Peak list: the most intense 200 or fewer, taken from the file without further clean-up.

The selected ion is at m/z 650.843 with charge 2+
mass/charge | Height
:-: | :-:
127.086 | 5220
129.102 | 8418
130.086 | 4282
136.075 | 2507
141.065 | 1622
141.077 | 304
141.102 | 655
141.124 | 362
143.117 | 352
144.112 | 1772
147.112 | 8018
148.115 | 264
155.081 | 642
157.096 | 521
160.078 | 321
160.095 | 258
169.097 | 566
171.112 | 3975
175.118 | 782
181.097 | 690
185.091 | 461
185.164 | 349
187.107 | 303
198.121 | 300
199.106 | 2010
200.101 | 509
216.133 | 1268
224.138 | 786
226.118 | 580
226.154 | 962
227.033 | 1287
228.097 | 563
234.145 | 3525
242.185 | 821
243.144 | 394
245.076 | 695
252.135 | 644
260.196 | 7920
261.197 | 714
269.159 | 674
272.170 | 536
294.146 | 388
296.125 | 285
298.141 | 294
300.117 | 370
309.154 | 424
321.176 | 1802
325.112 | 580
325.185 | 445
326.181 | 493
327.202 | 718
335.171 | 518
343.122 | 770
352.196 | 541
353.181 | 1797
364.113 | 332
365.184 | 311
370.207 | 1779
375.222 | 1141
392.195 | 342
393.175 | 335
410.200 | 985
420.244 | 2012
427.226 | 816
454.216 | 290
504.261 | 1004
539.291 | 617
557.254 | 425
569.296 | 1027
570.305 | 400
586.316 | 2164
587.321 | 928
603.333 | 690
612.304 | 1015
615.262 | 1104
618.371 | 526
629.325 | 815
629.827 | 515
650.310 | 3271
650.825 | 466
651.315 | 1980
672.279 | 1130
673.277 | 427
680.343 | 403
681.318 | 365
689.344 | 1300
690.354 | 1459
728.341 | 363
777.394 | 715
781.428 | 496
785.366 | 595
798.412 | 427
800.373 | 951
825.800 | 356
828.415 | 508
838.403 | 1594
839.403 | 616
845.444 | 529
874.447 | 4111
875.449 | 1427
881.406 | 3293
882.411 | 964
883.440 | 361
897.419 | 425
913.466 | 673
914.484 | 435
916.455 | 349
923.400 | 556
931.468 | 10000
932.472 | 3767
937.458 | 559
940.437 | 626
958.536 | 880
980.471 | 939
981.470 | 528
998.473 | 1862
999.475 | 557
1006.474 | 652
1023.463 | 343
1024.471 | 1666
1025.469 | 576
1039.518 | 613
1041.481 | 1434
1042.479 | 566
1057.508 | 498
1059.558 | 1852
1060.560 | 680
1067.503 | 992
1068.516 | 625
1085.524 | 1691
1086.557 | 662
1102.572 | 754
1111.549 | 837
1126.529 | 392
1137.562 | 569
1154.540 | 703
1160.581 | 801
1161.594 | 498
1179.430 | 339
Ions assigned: 147.112 [y1+] | 260.196 [y2+] | 375.222 [y3+] | 504.261 [y4+] | 603.333 [y5+] | 690.354 [y6+] | 777.394 [y7+] | 874.447 [y8+] | 931.468 [y9+] | 1102.572 [y10+] | 199.106 [b2+] | 370.207 [b3+] | 427.226 [b4+] | 1041.481 [b10+] | 129.102 [y1-H2O+] | 130.086 [y1-NH3+] | 242.185 [y2-H2O+] | 913.466 [y9-H2O+] | 1085.524 [y10-NH3+] | 181.097 [b2-H2O+] | 352.196 [b3-H2O+] | 353.181 [b3-NH3+] | 410.200 [b4-NH3+] | 680.343 [b7-H2O+] | 681.318 [b7-NH3+] | 1023.463 [b10-H2O+] | 171.112 [a2+] | 127.086 [internal GP-CO] | 155.081 [internal GP] | 157.096 [internal PS-CO] | 169.097 [internal SV-H2O] | 185.091 [internal PS] | 187.107 [internal SV] | 245.076 [internal ED] | 269.159 [internal PK[Carbamyl]] | 326.181 [internal PK[Carbamyl]G] | 615.262 [internal PSSVED] | 148.115 [y1+ isotope] | 261.197 [y2+ isotope] | 875.449 [y8+ isotope] | 932.472 [y9+ isotope] | 1042.479 [b10+ isotope]
Best match: TPK[Carbamyl]GPSSVEDIK
Assignment confidence: 0.80
Other possibilities: [Carbamyl]-TPKGPSSVEDIK, 0.10
Localization is not certain.
Precursor neutral mass: 1299.671 Da

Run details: The material is from Homo sapiens. The digesting enzyme was trypsin. Spectra from Orbitrap Exploris 480, fragmentation method HCD.